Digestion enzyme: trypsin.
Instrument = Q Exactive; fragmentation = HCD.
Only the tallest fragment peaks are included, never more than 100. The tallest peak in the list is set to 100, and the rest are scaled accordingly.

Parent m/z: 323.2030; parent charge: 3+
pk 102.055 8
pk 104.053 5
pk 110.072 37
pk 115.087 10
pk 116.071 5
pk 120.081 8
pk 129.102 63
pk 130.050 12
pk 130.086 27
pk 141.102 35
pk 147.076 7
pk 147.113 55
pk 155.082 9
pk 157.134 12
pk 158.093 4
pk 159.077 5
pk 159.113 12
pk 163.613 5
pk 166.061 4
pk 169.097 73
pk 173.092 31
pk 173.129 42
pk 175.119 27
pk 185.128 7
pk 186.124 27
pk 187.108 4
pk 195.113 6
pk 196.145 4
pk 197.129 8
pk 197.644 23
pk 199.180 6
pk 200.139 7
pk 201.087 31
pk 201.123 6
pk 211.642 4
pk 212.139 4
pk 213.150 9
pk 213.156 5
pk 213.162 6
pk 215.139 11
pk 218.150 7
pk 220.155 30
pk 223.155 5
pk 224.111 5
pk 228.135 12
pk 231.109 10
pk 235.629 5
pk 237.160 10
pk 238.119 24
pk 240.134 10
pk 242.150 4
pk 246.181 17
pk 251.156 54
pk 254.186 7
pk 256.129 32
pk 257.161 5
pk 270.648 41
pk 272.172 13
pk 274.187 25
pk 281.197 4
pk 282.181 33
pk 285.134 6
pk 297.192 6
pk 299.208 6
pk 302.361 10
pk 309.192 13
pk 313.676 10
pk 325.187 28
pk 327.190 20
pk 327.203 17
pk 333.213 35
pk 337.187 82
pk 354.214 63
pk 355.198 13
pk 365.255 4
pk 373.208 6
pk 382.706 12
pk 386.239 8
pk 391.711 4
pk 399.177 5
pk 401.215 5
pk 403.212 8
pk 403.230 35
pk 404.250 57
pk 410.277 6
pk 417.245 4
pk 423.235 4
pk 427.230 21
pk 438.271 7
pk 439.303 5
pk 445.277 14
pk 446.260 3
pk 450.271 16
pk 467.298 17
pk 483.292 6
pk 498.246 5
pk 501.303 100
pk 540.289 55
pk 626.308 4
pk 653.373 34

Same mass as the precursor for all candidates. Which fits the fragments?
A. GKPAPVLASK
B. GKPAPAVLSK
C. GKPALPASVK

C, namely GKPALPASVK.

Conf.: 0.99
Fragment matches: 129.102 is y1-H2O | 130.086 is y1-NH3 | 147.113 is y1 | 169.097 is b2-NH3 | 186.124 is b2 | 238.119 is int(PAS-H2O) | 242.150 is y5-H2O^2+ | 246.181 is y2 | 251.156 is y5^2+ | 256.129 is int(PAS) | 282.181 is int(PAL) | 297.192 is int(KPA) | 309.192 is b7-H2O^2+ | 333.213 is y3 | 337.187 is b4-NH3 | 354.214 is b4 | 355.198 is int(PASV) | 386.239 is y4-H2O | 404.250 is y4 | 410.277 is int(KPAL) | 439.303 is a5 | 450.271 is b5-NH3 | 467.298 is b5 | 483.292 is y5-H2O | 501.303 is y5